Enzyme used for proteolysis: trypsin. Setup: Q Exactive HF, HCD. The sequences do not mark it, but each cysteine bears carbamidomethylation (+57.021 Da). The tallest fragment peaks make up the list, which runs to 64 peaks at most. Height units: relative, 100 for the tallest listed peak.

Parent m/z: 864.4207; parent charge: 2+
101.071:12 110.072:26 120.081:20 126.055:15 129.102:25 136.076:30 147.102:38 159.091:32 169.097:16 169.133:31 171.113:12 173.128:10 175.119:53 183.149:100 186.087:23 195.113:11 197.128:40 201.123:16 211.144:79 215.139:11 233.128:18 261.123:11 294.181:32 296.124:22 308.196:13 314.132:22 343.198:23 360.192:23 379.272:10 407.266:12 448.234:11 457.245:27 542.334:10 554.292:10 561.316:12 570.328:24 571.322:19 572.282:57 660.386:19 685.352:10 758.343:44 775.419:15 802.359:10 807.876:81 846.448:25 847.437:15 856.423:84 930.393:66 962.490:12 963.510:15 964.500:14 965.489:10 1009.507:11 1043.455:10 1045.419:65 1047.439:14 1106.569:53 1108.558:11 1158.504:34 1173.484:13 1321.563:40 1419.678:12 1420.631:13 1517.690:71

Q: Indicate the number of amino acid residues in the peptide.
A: It has 15 residues.

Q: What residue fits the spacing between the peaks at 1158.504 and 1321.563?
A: Measured gap 163.059 versus residue mass 163.063: a match to tyrosine (Y).

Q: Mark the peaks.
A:
mz,ion
175.119,y1 +R
572.282,y4 +AYY
758.343,y6 +AD
930.393,y8 +GD
1045.419,y9 +N(+0.98)
1158.504,y10 +I
1321.563,y11 +Y
1420.631,y12 +V
1517.690,y13 +P
807.876,y14²⁺ +P
211.144,b2 +LP
308.196,b3 +P
407.266,b4 +V
570.328,b5 +Y
183.149,a2
379.272,a4
542.334,a5
169.133,int PV-CO
195.113,int PP
197.128,int PV
294.181,int PPV
360.192,int PVY
457.245,int PPVY
685.352,int PPVYIN(+0.98)
136.076,immonium Y

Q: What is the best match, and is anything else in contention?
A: LPPVYIN(+0.98)GDADAYYR (99%)

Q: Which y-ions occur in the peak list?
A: y1, y4, y6, y8, y9, y10, y11, y12, y13 and y14.

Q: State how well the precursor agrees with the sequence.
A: A theoretical m/z of 864.4174 puts the error at +3.8 ppm.

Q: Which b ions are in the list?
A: b2, b3, b4 and b5.